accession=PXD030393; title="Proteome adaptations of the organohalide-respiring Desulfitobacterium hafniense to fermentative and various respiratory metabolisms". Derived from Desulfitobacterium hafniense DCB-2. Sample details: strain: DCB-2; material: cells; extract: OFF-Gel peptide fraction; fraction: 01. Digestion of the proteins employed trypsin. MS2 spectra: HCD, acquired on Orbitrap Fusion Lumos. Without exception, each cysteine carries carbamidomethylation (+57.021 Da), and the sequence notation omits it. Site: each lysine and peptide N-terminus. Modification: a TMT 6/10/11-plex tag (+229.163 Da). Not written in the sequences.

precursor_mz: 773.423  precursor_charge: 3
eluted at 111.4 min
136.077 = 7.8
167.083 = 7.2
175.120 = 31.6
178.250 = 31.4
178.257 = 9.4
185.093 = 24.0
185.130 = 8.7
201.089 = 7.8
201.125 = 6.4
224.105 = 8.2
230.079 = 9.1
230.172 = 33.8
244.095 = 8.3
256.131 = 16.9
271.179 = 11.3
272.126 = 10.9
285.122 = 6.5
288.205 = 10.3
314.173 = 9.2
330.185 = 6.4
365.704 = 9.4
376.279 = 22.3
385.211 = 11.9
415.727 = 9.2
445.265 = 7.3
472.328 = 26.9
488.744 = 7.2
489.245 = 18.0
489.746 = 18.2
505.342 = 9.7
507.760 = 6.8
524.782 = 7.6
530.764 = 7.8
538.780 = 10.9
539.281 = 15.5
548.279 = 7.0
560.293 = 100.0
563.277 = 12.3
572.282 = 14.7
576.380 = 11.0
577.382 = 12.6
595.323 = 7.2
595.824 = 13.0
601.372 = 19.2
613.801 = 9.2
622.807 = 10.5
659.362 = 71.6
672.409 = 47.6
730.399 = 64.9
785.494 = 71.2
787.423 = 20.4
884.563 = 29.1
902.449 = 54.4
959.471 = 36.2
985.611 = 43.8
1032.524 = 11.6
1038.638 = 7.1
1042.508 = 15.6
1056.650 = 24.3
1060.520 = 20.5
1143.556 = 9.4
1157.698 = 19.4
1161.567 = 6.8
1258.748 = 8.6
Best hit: TNDVAGDGTTTATVLAQ[+0.9840]AIIR
Estimated confidence: almost certain, 99%
Calculated mass: 2317.2328 Da; Intensity explained: 71%; Backbone bonds with an ion: 18 of 20; Neutral mass: 2317.247 Da
Assigned peaks:
b3 560.293
b4 659.362
y7 785.494
b5 730.399
b7 902.449
y6 672.409
y9 985.611
b8 959.471
tag ion 230.172
y1 175.120
y8 884.563
y4 472.328
y10 1056.650
b9 1060.520
b6 787.423
y11 1157.698
y5 601.372
b9-H2O 1042.508
internal LAQ[+0.9840]A 385.211
a9 1032.524
y2-NH3 271.179
internal AQ[+0.9840]A 272.126
y2 288.205
b10-H2O 1143.556
internal LAQ[+0.9840] 314.173
internal ND 230.079
internal LA 185.130
y12 1258.748
internal AGD 244.095
internal AQ[+0.9840] 201.089
b2 445.265
y10-H2O 1038.638
b10 1161.567
internal TV 201.125